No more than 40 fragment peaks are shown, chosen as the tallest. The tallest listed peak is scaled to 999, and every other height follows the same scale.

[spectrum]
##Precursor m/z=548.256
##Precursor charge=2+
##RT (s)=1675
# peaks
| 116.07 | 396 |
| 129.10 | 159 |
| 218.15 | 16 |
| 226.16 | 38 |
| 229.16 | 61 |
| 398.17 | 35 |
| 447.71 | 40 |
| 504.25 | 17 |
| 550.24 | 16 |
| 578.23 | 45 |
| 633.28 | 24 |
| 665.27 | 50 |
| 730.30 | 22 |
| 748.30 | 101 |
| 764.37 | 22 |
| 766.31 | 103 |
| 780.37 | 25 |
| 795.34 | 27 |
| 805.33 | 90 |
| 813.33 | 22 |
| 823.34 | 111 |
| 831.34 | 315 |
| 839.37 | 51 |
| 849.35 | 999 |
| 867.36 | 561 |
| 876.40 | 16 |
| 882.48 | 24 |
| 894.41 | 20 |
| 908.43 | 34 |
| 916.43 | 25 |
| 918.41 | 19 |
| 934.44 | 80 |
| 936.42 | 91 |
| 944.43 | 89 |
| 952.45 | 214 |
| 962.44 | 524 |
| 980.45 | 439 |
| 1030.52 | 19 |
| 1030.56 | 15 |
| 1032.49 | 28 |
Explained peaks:
| m/z | ion |
|---|---|
| 116.07 | y1 |
| 229.16 | y2 |
| 578.23 | b5 |
| 665.27 | b6 |
| 766.31 | b7 |
| 867.36 | b8 |
| 980.45 | b9 |
| 748.30 | b7-18 |
| 849.35 | b8-18 |
| 962.44 | b9-18 |
| 550.24 | a5 |
| 839.37 | a8 |
| 952.45 | a9 |
Proposed sequence: SEHSHSTTLP
Probability: 99%
Modifications: none; Chemical formula: C45H70N14O18; Intensity explained: 71%; Protein match: Integrin beta-4 (ITGB4, P16144)

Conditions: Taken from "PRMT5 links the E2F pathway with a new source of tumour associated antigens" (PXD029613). The specimen is from Homo sapiens. Experimental condition: strain: HCT116; material: colon cancer cells. Peptides analyzed as is, no protease digest. Measurements were performed with Orbitrap Fusion Lumos as the instrument.